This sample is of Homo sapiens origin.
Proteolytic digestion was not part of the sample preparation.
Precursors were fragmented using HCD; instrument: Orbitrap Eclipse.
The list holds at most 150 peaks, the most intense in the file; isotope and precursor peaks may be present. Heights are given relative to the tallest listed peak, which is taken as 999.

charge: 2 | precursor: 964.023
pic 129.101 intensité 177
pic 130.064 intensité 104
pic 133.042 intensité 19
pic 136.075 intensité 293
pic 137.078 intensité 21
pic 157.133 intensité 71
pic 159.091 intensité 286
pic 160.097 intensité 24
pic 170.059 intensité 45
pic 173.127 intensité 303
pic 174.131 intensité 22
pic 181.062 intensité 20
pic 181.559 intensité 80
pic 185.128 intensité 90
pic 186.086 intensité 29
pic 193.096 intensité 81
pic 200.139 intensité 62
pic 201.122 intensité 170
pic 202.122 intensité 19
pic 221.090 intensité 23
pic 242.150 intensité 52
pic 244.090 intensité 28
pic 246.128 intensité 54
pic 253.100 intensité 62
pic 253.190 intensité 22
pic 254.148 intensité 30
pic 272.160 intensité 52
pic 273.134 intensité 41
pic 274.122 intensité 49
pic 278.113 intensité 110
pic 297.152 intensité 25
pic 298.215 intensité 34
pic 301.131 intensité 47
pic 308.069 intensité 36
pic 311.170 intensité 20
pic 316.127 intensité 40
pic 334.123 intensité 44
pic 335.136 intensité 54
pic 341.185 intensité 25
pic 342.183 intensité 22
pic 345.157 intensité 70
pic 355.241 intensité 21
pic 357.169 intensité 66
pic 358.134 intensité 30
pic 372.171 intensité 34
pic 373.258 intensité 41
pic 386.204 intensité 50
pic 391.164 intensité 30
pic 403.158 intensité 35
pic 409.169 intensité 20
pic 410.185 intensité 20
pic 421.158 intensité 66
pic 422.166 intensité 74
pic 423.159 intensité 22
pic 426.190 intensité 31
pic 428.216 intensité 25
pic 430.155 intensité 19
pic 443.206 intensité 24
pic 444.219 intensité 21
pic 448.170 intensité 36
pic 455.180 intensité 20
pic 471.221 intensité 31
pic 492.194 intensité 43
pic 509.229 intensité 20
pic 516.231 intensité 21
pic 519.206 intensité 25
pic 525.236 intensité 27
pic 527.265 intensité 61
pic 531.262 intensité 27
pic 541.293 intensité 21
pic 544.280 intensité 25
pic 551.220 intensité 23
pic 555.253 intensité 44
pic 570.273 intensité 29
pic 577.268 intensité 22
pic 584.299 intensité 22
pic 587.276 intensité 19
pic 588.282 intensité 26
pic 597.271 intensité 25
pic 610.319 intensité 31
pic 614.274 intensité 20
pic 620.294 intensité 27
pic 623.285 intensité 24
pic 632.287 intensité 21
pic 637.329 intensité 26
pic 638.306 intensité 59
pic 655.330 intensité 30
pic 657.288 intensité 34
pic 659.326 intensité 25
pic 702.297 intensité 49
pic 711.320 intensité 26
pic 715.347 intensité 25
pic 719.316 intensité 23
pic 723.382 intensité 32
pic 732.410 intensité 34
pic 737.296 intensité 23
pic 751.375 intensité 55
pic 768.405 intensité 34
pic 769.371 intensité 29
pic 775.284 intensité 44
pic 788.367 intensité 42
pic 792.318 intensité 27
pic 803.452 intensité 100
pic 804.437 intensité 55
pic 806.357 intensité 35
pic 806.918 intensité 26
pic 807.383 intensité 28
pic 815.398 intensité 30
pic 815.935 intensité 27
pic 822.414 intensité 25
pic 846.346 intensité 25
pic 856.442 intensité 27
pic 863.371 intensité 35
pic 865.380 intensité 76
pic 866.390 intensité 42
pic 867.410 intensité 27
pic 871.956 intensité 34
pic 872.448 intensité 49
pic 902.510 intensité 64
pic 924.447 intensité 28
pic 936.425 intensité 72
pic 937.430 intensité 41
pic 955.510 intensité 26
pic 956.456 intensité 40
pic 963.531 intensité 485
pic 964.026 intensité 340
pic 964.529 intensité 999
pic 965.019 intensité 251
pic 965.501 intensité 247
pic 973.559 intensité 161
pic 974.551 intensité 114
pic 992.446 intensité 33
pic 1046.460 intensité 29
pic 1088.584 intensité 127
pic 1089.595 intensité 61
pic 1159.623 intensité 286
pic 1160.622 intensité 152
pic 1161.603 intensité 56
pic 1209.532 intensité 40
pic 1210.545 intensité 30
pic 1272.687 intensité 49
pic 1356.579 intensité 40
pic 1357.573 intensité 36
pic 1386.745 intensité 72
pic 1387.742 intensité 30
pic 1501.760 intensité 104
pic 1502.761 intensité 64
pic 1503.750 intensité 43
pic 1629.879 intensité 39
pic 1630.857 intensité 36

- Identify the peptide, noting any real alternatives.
  ALLQDNIADAVAC(+57.02)AKRVV - near certain

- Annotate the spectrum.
  373.258 y3; 732.410 y6; 803.452 y7; 902.510 y8; 973.559 y9; 1088.584 y10; 1159.623 y11; 1272.687 y12; 1386.745 y13; 1501.760 y14; 751.375 y14++; 871.956 y16++; 185.128 b2; 298.215 b3; 541.293 b5; 655.330 b6; 355.241 y3-H2O; 806.918 y15-NH3++; 637.329 b6-H2O; 638.306 b6-NH3; 769.371 b15-NH3++; 157.133 a2; 955.510 prec-NH3++; 964.026 prec++; 242.150 AVA internal; 358.134 QDN internal; 471.221 LQDN internal; 133.042 immonium C(cam); 1089.595 y10 M+1; 1160.622 y11 M+1; 1387.742 y13 M+1; 1502.761 y14 M+1

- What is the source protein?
  Lysozyme C (LYZ, P61626), residues 101 to 118.